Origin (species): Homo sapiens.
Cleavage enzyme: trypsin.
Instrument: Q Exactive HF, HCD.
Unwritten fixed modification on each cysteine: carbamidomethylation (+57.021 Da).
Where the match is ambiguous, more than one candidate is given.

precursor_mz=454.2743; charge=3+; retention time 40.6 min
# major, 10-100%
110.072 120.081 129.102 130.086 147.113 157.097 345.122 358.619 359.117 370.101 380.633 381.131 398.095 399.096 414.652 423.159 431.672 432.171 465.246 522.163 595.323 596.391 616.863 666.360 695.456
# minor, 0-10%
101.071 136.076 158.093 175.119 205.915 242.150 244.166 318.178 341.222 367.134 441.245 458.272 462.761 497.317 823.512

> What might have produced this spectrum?
* KPASGPGAVVRPPK (confidence 99%)

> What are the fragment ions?
129.10 y1-H2O+
596.39 y5+
147.11 y1+
666.36 b8+
595.32 b7+
130.09 y1-NH3+
695.46 y6+
616.86 y13++
341.22 y3+
823.51 y8+
441.25 b5+
244.17 y2+
497.32 y4+

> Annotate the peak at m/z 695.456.
The ion y6+ gives the peak at m/z 695.456; it corresponds to the last 6 residues (VVRPPK), charge 1+.

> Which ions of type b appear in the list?
b5, b7 and b8.

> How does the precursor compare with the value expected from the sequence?
The error is +1.8 ppm, given a calculated m/z of 454.2735.

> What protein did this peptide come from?
RNA exonuclease 4 (REXO4, Q9GZR2), residues 48 to 61.